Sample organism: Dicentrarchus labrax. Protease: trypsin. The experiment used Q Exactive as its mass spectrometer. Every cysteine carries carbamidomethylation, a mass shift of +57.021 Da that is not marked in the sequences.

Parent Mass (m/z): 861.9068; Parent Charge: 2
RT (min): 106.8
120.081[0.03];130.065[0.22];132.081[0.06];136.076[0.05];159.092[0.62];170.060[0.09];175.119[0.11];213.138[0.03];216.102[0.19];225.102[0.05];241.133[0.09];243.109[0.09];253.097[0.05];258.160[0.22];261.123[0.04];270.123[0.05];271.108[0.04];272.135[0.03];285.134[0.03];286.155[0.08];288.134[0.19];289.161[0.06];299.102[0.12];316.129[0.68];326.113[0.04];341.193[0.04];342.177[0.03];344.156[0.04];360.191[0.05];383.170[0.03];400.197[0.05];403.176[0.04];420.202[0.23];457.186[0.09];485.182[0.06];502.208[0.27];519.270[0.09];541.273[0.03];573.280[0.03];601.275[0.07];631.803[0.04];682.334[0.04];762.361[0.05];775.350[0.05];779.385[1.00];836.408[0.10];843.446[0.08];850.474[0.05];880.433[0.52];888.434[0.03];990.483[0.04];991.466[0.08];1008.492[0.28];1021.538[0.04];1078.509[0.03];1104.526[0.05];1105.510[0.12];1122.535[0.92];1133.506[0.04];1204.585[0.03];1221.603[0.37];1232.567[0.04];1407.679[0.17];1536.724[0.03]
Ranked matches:
  WEWVNQTPYVMNR, probability 99%
Modifications: none
Formula: C79H111N21O21S
Monoisotopic mass: 1721.7984 Da
Mass error: +0.4 ppm
Intensity explained: 79%
Bond coverage: 12 of 12
Protein match: C-type lectin domain-containing protein (LOC127359033, A0A8P4KMY6)
Residues: 214-226
Annotation: 136.076 -> Imm-Y, 159.092 -> Imm-W, 175.119 -> y1, 243.109 -> internal NQ, 258.160 -> internal WV-CO, 261.123 -> internal PY, 272.135 -> y2-NH3, 286.155 -> internal WV, 288.134 -> a2, 289.161 -> y2, 316.129 -> b2, 342.177 -> internal VNQ, 344.156 -> internal NQT, 360.191 -> internal PYV, 400.197 -> internal WVN, 403.176 -> y3-NH3, 420.202 -> y3, 502.208 -> b3, 519.270 -> y4, 573.280 -> a4, 601.275 -> b4, 682.334 -> y5, 762.361 -> y6-NH3, 779.385 -> y6, 880.433 -> y7, 990.483 -> y8-H2O, 991.466 -> y8-NH3, 1008.492 -> y8, 1104.526 -> y9-H2O, 1105.510 -> y9-NH3, 1122.535 -> y9, 1204.585 -> y10-NH3, 1221.603 -> y10, 1407.679 -> y11, 1536.724 -> y12